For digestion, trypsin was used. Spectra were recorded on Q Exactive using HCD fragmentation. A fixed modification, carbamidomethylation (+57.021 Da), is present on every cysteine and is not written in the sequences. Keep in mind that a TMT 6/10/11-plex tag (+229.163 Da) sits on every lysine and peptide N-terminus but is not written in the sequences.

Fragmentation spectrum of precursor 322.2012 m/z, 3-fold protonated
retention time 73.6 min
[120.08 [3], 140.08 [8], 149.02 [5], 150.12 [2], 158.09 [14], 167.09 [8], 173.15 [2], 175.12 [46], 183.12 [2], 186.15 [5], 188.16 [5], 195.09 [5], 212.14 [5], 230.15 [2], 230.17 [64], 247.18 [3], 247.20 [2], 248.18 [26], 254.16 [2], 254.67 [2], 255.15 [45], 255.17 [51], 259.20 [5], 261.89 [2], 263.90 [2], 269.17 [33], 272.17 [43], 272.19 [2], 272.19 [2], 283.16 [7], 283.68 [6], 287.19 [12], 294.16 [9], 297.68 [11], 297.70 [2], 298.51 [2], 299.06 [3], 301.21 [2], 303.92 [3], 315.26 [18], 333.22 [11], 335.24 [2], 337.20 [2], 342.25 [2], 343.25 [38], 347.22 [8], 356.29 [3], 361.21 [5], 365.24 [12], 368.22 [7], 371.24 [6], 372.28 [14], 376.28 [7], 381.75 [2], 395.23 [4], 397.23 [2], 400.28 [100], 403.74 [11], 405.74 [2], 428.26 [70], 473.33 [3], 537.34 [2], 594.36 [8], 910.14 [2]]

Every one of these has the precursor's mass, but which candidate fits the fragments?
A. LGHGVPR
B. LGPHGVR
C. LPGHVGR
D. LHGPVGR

A, LGHGVPR. The b and y ion matches total 12 for A, 4 for B, 2 for C and 5 for D.

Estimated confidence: 0.99
Assignments: b2 = 400.28, y4 = 428.26, cleaved tag = 230.17, y1 = 175.12, y2-NH3 = 255.15, y2 = 272.17, b1 = 343.25, b3 2+ = 269.17, a1 = 315.26, y1-NH3 = 158.09, a2 = 372.28, b4 2+ = 297.68, int. HGV = 294.16, b4 = 594.36, b5 2+ = 347.22, int. GH-CO = 167.09, y5 2+ = 283.16, y3 = 371.24, int. GH = 195.09, b3 = 537.34, y2-H2O = 254.16